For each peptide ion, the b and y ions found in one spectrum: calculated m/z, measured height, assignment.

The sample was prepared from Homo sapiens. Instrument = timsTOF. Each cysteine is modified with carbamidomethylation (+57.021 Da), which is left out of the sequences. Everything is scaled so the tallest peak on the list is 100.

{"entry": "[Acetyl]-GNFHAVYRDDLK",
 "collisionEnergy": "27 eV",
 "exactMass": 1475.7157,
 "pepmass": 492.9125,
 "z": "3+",
 "peak_list": {"214.08": [66, "b2"],"260.20": [66, "y2"],"285.13": [46, "b5²⁺"],"405.21": [62, "y6²⁺"],"454.75": [51, "y7²⁺"],"490.25": [20, "y4"],"490.26": [21, "y8²⁺"],"494.24": [33, "b8²⁺"],"498.21": [39, "b4"],"551.76": [34, "b9²⁺"],"558.79": [100, "y9²⁺"],"569.25": [30, "b5"],"609.27": [88, "b10²⁺"],"632.33": [44, "y10²⁺"],"646.35": [24, "y5"],"665.81": [45, "b11²⁺"],"668.32": [13, "b6"],"689.35": [41, "y11²⁺"],"809.42": [99, "y6"],"831.38": [18, "b7"],"908.48": [20, "y7"],"979.52": [34, "y8"],"987.48": [38, "b8"],"1116.58": [25, "y9"],"1217.53": [20, "b10"]}}

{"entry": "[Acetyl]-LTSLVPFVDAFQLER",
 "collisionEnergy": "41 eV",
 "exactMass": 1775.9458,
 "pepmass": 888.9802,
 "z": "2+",
 "peak_list": {"257.15": [24, "b2"],"344.18": [69, "b3"],"457.27": [75, "b4"],"545.30": [31, "y4"],"556.33": [100, "b5"],"653.39": [48, "b6"],"692.37": [28, "y5"],"763.41": [16, "y6"],"800.46": [52, "b7"],"878.44": [31, "y7"],"977.51": [44, "y8"],"1124.57": [30, "y9"],"1221.63": [59, "y10"],"1320.69": [33, "y11"]}}

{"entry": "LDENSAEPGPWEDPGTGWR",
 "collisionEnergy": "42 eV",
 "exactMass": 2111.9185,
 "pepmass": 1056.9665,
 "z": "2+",
 "peak_list": {"418.22": [55, "y3"],"472.20": [56, "b4"],"576.29": [34, "y5"],"630.27": [72, "b6"],"673.34": [58, "y6"],"759.32": [100, "b7"],"788.37": [56, "y7"],"856.37": [77, "b8"],"913.39": [65, "b9"],"917.41": [36, "y8"],"1196.52": [42, "b11"],"1200.54": [28, "y10"],"1257.56": [25, "y11"],"1325.56": [23, "b12"],"1354.62": [57, "y12"],"1440.59": [55, "b13"],"1483.66": [32, "y13"],"1554.70": [40, "y14"]}}

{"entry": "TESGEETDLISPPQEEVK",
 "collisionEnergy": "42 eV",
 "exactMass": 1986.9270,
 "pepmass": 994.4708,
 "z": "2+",
 "peak_list": {"734.28": [100, "b7"],"826.43": [93, "y7"],"913.46": [60, "y8"],"962.39": [54, "b9"],"1026.55": [49, "y9"],"1075.48": [49, "b10"],"1254.66": [55, "y11"]}}

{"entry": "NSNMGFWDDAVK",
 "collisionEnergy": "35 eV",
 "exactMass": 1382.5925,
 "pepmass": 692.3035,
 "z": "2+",
 "peak_list": {"202.08": [24, "b2"],"316.13": [35, "b3"],"317.22": [35, "y3"],"432.25": [40, "y4"],"447.17": [38, "b4"],"547.27": [27, "y5"],"733.35": [100, "y6"],"880.42": [54, "y7"],"937.44": [84, "y8"],"1068.48": [25, "y9"],"1138.43": [13, "b10"],"1182.52": [22, "y10"],"1237.49": [9, "b11"]}}

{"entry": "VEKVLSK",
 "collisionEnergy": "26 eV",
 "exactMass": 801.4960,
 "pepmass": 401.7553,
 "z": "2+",
 "peak_list": {"229.12": [74, "b2"],"234.14": [65, "y2"],"347.23": [85, "y3"],"357.21": [100, "b3"],"456.28": [66, "b4"],"656.40": [54, "b6"],"703.43": [61, "y6"]}}

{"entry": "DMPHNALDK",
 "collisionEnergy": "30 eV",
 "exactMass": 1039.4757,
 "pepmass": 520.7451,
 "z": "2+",
 "peak_list": {"247.07": [36, "b2"],"375.22": [23, "y3"],"446.26": [30, "y4"],"481.19": [25, "b4"],"560.30": [20, "y5"],"595.23": [19, "b5"],"666.27": [20, "b6"],"697.36": [47, "y6"],"779.35": [28, "b7"],"794.42": [100, "y7"],"894.38": [26, "b8"]}}

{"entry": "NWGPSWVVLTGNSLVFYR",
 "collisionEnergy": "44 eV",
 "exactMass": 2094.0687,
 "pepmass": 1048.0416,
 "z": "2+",
 "peak_list": {"301.13": [100, "b2"],"358.15": [33, "b3"],"485.25": [35, "y3"],"584.32": [55, "y4"],"697.40": [38, "y5"],"728.32": [38, "b6"],"827.38": [43, "b7"],"898.48": [30, "y7"],"926.45": [21, "b8"],"955.50": [28, "y8"],"1039.54": [37, "b9"],"1056.55": [71, "y9"],"1169.63": [46, "y10"],"1268.70": [37, "y11"],"1311.65": [41, "b12"],"1367.77": [38, "y12"],"1398.68": [36, "b13"],"1610.83": [40, "b15"]}}

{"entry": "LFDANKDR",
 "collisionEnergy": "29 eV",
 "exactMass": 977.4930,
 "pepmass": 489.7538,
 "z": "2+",
 "peak_list": {"261.16": [4, "b2"],"290.15": [4, "y2"],"376.19": [11, "b3"],"418.24": [12, "y3"],"447.22": [2, "b4"],"532.28": [29, "y4"],"561.27": [4, "b5"],"603.32": [56, "y5"],"689.36": [3, "b6"],"718.35": [100, "y6"],"804.39": [2, "b7"],"865.42": [21, "y7"]}}

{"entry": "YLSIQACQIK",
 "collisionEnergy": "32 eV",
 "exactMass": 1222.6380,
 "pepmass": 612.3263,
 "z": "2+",
 "peak_list": {"277.15": [57, "b2"],"364.19": [15, "b3"],"388.26": [100, "y3"],"548.29": [38, "y4"],"619.32": [20, "y5"],"676.37": [31, "b6"],"747.38": [34, "y6"],"860.47": [51, "y7"],"947.50": [73, "y8"],"964.46": [51, "b8"],"1060.58": [32, "y9"],"1077.54": [27, "b9"]}}

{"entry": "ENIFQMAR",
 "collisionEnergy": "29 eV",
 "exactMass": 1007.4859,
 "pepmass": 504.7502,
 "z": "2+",
 "peak_list": {"244.09": [30, "b2"],"246.16": [28, "y2"],"357.18": [8, "b3"],"377.20": [48, "y3"],"504.25": [21, "b4"],"505.26": [81, "y4"],"652.32": [100, "y5"],"765.41": [58, "y6"],"879.45": [14, "y7"]}}

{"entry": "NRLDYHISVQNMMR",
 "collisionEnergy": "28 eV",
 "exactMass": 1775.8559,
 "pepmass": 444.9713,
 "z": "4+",
 "peak_list": {"306.16": [39, "y2"],"384.24": [34, "b3"],"400.20": [47, "b6²⁺"],"437.20": [46, "y3"],"456.74": [40, "b7²⁺"],"499.26": [48, "b4"],"500.25": [75, "b8²⁺"],"549.79": [55, "b9²⁺"],"551.24": [77, "y4"],"613.82": [75, "b10²⁺"],"662.33": [100, "b5"],"679.30": [69, "y5"],"778.37": [18, "y6"],"799.38": [57, "b6"],"912.47": [16, "b7"]}}

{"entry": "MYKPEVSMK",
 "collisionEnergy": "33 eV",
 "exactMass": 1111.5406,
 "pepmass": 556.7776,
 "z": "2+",
 "peak_list": {"278.15": [18, "y2"],"365.19": [41, "y3"],"464.25": [38, "y4"],"520.26": [29, "b4"],"593.30": [47, "y5"],"649.30": [27, "b5"],"690.35": [100, "y6"],"748.37": [31, "b6"],"818.44": [51, "y7"],"835.40": [20, "b7"],"966.44": [30, "b8"],"981.51": [15, "y8"]}}